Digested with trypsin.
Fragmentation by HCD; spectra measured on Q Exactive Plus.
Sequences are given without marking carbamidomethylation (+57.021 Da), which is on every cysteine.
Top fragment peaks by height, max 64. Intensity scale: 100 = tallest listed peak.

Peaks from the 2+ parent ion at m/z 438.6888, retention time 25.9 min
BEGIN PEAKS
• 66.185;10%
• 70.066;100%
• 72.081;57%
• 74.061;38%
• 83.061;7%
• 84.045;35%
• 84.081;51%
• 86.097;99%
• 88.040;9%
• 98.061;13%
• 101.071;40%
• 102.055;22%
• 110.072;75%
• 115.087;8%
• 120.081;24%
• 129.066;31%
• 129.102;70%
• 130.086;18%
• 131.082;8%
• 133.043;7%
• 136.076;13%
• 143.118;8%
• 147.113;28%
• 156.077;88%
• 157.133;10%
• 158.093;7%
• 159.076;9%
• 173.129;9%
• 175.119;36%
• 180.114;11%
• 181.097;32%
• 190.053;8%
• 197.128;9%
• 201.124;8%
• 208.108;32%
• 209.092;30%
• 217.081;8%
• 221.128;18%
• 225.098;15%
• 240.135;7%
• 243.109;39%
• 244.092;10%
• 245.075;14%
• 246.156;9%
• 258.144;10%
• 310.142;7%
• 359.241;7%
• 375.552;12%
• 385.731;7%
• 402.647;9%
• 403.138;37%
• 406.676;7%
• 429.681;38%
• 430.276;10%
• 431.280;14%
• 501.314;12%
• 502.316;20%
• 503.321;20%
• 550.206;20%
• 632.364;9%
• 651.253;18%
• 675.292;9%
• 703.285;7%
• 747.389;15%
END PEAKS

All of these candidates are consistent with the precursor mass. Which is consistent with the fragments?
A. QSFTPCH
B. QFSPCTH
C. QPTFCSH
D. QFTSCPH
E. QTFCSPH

C: QPTFCSH. In terms of matched b and y ions, the counts are 1 for A, 1 for B, 5 for C, 1 for D and 1 for E.

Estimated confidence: 99%
Assignments: immonium P = 70.066 | immonium T = 74.061 | immonium Q-NH3 = 84.045 | a1 = 101.071 | immonium H = 110.072 | immonium F = 120.081 | immonium C(cam) = 133.043 | y1 = 156.077 | b2-H2O = 208.108 | b2-NH3 = 209.092 | y2-H2O = 225.098 | y2 = 243.109 | b3-NH3 = 310.142 | y3 = 403.138 | prec-H2O(2+) = 429.681 | y4 = 550.206 | y5 = 651.253 | b6-H2O = 703.285